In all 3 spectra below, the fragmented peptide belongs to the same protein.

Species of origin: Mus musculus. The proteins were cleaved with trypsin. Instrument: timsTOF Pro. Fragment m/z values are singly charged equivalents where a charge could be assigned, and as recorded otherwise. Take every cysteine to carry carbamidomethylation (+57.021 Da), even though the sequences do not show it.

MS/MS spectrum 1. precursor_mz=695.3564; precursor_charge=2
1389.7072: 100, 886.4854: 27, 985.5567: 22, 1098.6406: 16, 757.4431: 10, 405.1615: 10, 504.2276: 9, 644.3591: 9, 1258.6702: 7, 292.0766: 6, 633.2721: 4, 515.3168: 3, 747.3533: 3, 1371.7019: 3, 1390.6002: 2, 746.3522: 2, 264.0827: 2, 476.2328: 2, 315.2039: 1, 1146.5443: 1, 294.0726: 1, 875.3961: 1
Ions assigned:
mz,ion
315.2039,y3 +APK
515.3168,y4 +K[Lactyl]
644.3591,y5 +E
757.4431,y6 +I
886.4854,y7 +E
985.5567,y8 +V
1098.6406,y9 +L
1258.6702,y10 +C
292.0766,b2 +MC
405.1615,b3 +L
504.2276,b4 +V
633.2721,b5 +E
746.3522,b6 +I
875.3961,b7 +E
1146.5443,b9 +K[Lactyl]A
264.0827,a2
476.2328,a4
1389.7072,p
Peptide candidates:
  MCLVEIEK[Lactyl]APK - 90%

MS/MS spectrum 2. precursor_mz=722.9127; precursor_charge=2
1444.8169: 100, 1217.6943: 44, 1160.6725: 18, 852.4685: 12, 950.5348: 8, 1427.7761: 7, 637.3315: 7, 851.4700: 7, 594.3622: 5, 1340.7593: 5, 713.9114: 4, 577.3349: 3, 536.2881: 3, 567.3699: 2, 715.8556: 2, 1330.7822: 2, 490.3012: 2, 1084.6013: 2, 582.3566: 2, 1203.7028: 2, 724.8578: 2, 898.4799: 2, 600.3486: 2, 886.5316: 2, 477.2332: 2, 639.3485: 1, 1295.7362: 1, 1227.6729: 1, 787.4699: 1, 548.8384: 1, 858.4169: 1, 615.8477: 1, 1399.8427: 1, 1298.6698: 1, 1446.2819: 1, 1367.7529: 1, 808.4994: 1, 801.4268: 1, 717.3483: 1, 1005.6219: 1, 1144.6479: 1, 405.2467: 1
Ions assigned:
mz,ion
536.2881,y4
637.3315,y5 +T
851.4700,y6 +K[hydroxyisobutyryl]
950.5348,y7 +V
1160.6725,y9 +PL
1217.6943,y10 +G
1330.7822,y11 +I
594.3622,b6
808.4994,b7 +K[hydroxyisobutyryl]
787.4699,y6-CH4SO
886.5316,y7-CH4SO
600.3486,y10-H2O 2+
577.3349,b6-NH3
713.9114,p-H2O 2+
1444.8169,p
Peptide candidates:
  NIGPLVK[hydroxyisobutyryl]TIM[Oxidation]TR - 90%

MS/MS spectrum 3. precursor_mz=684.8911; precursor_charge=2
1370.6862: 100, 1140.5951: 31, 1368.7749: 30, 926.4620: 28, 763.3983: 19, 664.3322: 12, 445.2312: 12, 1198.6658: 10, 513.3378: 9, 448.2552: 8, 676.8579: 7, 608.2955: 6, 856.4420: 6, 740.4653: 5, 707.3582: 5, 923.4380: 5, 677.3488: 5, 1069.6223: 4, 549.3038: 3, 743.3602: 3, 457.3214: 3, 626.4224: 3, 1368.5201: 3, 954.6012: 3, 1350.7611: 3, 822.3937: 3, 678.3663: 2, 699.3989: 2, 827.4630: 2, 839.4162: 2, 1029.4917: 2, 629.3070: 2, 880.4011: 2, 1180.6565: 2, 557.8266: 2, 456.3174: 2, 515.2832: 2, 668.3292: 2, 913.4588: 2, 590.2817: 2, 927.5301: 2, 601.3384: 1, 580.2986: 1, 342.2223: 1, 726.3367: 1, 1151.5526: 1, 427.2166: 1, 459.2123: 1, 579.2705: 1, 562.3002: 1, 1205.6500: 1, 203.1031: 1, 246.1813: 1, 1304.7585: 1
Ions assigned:
mz,ion
246.1813,y2 +VK
456.3174,y4 +PL
513.3378,y5 +G
626.4224,y6 +I
740.4653,y7 +N
954.6012,y8 +K[hydroxyisobutyryl]
1069.6223,y9 +D
1198.6658,y10 +E
629.3070,b5
743.3602,b6 +N
856.4420,b7 +I
913.4588,b8 +G
562.3002,b10 2+ +PL
1180.6565,y10-H2O
726.3367,b6-NH3
839.4162,b7-NH3
1205.6500,b11-NH3
1368.7749,p
Peptide candidates:
  AVEDK[hydroxyisobutyryl]NIGPLVK - 90%

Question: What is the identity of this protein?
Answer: NADH-ubiquinone oxidoreductase 75 kDa subunit, mitochondrial (Ndufs1, Q91VD9).

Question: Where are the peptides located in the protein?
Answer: MCLVEIEKAPK (77-87), AVEDKNIGPLVK (159-170), NIGPLVKTIMTR (164-175).

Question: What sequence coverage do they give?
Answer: The protein has 727 residues and they cover 28 of them (4%).